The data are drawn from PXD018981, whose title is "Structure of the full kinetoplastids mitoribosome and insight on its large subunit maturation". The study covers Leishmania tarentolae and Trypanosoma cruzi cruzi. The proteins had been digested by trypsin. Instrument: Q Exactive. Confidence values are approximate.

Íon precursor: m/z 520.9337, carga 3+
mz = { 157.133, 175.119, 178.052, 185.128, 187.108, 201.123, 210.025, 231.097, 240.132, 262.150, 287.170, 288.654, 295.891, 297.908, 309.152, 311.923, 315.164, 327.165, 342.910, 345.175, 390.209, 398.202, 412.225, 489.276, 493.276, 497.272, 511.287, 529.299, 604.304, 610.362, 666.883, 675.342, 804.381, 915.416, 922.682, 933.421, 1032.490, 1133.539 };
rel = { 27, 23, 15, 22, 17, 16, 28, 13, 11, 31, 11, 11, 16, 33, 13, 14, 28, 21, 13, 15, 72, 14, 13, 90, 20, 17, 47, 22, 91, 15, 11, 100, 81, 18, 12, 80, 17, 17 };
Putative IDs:
#1 IASGVTVEEADVQSR | very strong
PTMs: none | Elemental formula: C64H109N19O26 | Monoisotopic mass: 1559.7791 Da | Error: +0.1 ppm | Explained intensity: 73% | Cleavages seen: 11 of 14 | Neutral mass: 1559.779 Da | Order taken from the database: I1-A2, S3-V5
Ion assignments: 157.133 [a2]; 175.119 [y1]; 185.128 [b2]; 201.123 [internal VT]; 262.150 [y2]; 315.164 [internal VQS]; 345.175 [internal SGVT]; 390.209 [y3]; 489.276 [y4]; 511.287 [b6-H2O]; 529.299 [b6]; 604.304 [y5]; 610.362 [b7-H2O]; 675.342 [y6]; 804.381 [y7]; 915.416 [y8-H2O]; 933.421 [y8]; 1032.490 [y9]; 1133.539 [y10]